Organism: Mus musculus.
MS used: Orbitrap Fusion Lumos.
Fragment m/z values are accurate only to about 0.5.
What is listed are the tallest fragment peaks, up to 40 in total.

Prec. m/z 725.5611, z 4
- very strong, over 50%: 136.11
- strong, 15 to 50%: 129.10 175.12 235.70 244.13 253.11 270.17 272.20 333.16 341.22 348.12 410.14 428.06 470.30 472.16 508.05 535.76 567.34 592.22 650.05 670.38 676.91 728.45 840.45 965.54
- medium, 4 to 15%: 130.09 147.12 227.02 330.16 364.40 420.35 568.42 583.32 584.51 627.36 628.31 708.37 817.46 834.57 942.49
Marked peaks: none made
Leading candidate: no confident match